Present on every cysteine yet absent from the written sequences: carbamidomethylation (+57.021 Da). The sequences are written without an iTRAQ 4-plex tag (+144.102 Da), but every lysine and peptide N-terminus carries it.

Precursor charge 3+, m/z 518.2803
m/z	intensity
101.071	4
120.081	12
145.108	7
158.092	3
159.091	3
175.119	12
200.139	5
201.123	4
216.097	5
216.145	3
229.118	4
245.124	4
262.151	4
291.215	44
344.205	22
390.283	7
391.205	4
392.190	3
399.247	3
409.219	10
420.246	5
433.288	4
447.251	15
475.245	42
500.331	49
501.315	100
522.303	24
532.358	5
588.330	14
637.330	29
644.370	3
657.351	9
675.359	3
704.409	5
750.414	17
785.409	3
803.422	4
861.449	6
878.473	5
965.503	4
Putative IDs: {"AAGMLSQLDLFSR": 0.99}
Modified residues: only the fixed ones
Theoretical neutral mass: 1551.8201 Da
Error: -0.7 ppm
Explained intensity: 54%
Protein's organism: Mus musculus
Measured neutral mass: 1551.819 Da
Marked peaks: 101.071 Imm-Q; 120.081 Imm-F; 145.108 tag ion; 158.092 y1-NH3; 175.119 y1; 201.123 internal LS; 216.097 internal SQ; 216.145 b1; 229.118 internal LD; 245.124 y2-NH3; 262.151 y2; 344.205 b3; 391.205 y3-H2O; 392.190 y3-NH3; 409.219 y3; 447.251 a4; 475.245 b4; 522.303 y4; 588.330 b5; 637.330 y5; 657.351 b6-H2O; 675.359 b6; 750.414 y6; 785.409 b7-H2O; 803.422 b7; 861.449 y7-NH3; 878.473 y7; 965.503 y8

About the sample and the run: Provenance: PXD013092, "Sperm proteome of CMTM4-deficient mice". The sample comes from Mus musculus. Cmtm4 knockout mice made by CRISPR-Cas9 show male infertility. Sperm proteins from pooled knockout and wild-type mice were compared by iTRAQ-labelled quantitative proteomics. Sample conditions: material: sperm; itraq mix: Cmtm4 knockout and wild type. Enzyme: trypsin. Measurements were performed with Q Exactive as the instrument.